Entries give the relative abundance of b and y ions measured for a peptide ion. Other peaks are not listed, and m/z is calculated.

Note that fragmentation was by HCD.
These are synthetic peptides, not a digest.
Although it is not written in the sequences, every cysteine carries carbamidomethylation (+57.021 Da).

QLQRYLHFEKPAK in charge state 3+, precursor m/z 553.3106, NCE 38
[147.113, 652] [y1]
[315.203, 999] [y3]
[428.737, 220] [y7²⁺]
[443.298, 159] [y4]
[470.262, 336] [b7²⁺]
[526.310, 156] [b4]
[543.796, 86] [b8²⁺]
[572.340, 136] [y5]
[608.317, 147] [b9²⁺]
[689.373, 189] [b5]
[708.891, 122] [y11²⁺]
[719.409, 359] [y6]
[765.433, 102] [y12²⁺]
[802.457, 501] [b6]
[856.468, 128] [y7]
[939.516, 105] [b7]

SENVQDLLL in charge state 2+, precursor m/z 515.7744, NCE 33
[132.102, 999] [y1]
[217.082, 177] [b2]
[245.186, 362] [y2]
[331.125, 272] [b3]
[430.193, 442] [b4]
[673.279, 427] [b6]
[786.363, 213] [b7]

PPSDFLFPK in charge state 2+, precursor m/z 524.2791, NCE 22
[147.113, 24] [y1]
[195.113, 50] [b2]
[244.166, 680] [y2]
[282.145, 29] [b3]
[391.234, 82] [y3]
[397.172, 127] [b4]
[427.226, 6] [y7²⁺]
[475.753, 999] [y8²⁺]
[504.318, 8] [y4]
[544.240, 42] [b5]
[651.386, 104] [y5]
[657.324, 122] [b6]
[766.413, 17] [y6]
[804.393, 571] [b7]
[853.445, 129] [y7]
[950.498, 454] [y8]

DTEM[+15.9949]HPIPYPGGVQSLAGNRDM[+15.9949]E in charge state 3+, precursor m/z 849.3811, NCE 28
[148.060, 38] [y1]
[217.082, 43] [b2]
[295.096, 51] [y2]
[346.124, 27] [b3]
[404.666, 19] [y7²⁺]
[410.123, 28] [y3]
[420.681, 18] [b7²⁺]
[461.208, 15] [y8²⁺]
[469.208, 47] [b8²⁺]
[493.160, 32] [b4]
[550.740, 94] [b9²⁺]
[566.224, 135] [y4]
[568.754, 41] [y10²⁺]
[599.266, 42] [b10²⁺]
[618.288, 15] [y11²⁺]
[627.777, 65] [b11²⁺]
[630.219, 224] [b5]
[646.799, 19] [y12²⁺]
[656.287, 197] [b12²⁺]
[675.309, 33] [y13²⁺]
[680.267, 111] [y5]
[705.822, 114] [b13²⁺]
[723.836, 329] [y14²⁺]
[727.272, 40] [b6]
[737.288, 884] [y6]
[769.851, 45] [b14²⁺]
[805.367, 45] [y15²⁺]
[808.325, 999] [y7]
[813.367, 132] [b15²⁺]
[840.356, 558] [b7]
[853.894, 44] [y16²⁺]
[869.909, 18] [b16²⁺]
[905.427, 16] [b17²⁺]
[921.409, 289] [y8]
[937.408, 32] [b8]
[1008.441, 549] [y9]
[1069.010, 27] [b20²⁺]
[1100.472, 725] [b9]
[1126.524, 26] [b21²⁺]
[1136.500, 234] [y10]
[1235.568, 15] [y11]
[1254.546, 142] [b11]
[1292.590, 28] [y12]
[1311.567, 227] [b12]
[1349.611, 41] [y13]
[1410.636, 187] [b13]
[1446.664, 40] [y14]
[1538.694, 22] [b14]

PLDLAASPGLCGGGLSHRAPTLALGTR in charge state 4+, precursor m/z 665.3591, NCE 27
[175.119, 25] [y1]
[211.144, 184] [b2]
[326.171, 368] [b3]
[333.188, 23] [y3]
[398.235, 7] [y11³⁺]
[414.751, 23] [y8²⁺]
[427.246, 14] [y12³⁺]
[439.255, 173] [b4]
[446.272, 19] [y4]
[464.941, 8] [y13³⁺]
[483.948, 13] [y14³⁺]
[502.955, 30] [y15³⁺]
[510.292, 154] [b5]
[517.309, 24] [y5]
[521.962, 99] [y16³⁺]
[528.320, 21] [y10²⁺]
[575.306, 360] [y17³⁺]
[581.329, 211] [b6]
[587.302, 15] [b18³⁺]
[596.849, 44] [y11²⁺]
[610.981, 11] [b19³⁺]
[613.000, 75] [y18³⁺]
[632.007, 21] [y19³⁺]
[640.365, 152] [y12²⁺]
[643.332, 13] [b20³⁺]
[664.358, 999] [y20³⁺]
[668.361, 194] [b7]
[693.369, 280] [y21³⁺]
[696.907, 40] [y13²⁺]
[714.709, 8] [b22³⁺]
[717.048, 110] [y22³⁺]
[725.418, 72] [y14²⁺]
[738.388, 9] [b23³⁺]
[740.727, 130] [y23³⁺]
[753.929, 134] [y15²⁺]
[778.422, 45] [y24³⁺]
[782.439, 663] [y16²⁺]
[802.398, 8] [b17²⁺]
[816.764, 95] [y25³⁺]
[822.436, 213] [b9]
[828.494, 23] [y8]
[854.459, 47] [y26³⁺]
[862.455, 534] [y17²⁺]
[918.997, 43] [y18²⁺]
[935.520, 62] [b10]
[947.507, 86] [y19²⁺]
[996.034, 168] [y20²⁺]
[1039.550, 54] [y21²⁺]
[1075.068, 25] [y22²⁺]
[1095.550, 11] [b11]
[1110.587, 10] [y23²⁺]
[1266.615, 6] [b14]

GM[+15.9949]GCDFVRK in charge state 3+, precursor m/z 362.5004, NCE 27
[147.113, 99] [y1]
[201.645, 45] [y3²⁺]
[205.064, 88] [b2]
[262.086, 8] [b3]
[275.179, 608] [y4²⁺]
[303.214, 241] [y2]
[332.692, 148] [y5²⁺]
[402.282, 433] [y3]
[412.708, 268] [y6²⁺]
[441.219, 999] [y7²⁺]
[514.736, 21] [y8²⁺]
[537.143, 14] [b5]
[549.351, 292] [y4]
[664.378, 509] [y5]